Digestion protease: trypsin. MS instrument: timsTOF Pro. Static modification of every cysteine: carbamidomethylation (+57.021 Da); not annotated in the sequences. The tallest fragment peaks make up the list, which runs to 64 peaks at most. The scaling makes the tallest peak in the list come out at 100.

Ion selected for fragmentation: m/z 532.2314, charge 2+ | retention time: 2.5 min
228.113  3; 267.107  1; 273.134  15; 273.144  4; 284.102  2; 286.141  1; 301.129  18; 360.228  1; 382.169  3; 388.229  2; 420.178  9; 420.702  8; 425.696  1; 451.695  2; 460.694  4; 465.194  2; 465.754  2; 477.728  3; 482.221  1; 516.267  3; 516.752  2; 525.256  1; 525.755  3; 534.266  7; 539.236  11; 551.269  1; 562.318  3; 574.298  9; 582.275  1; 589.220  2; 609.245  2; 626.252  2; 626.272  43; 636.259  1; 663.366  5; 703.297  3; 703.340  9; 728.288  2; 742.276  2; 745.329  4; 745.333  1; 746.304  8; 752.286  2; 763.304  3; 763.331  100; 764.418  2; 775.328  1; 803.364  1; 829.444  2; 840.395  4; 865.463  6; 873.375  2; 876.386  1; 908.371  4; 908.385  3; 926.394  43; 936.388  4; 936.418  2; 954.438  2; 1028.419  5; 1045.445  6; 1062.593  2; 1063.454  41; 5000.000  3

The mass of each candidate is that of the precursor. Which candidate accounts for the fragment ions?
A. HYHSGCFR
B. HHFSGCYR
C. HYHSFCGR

The answer is A, HYHSGCFR.

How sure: near certain
Fragment assignments: 273.134 (a2), 301.129 (b2), 382.169 (y6(2+)), 420.178 (b3-H2O), 465.194 (y3-NH3), 482.221 (y3), 539.236 (y4), 609.245 (y5-NH3), 626.272 (y5), 742.276 (b6), 746.304 (y6-NH3), 763.331 (y6), 908.385 (y7-H2O), 926.394 (y7), 1063.454 (precursor)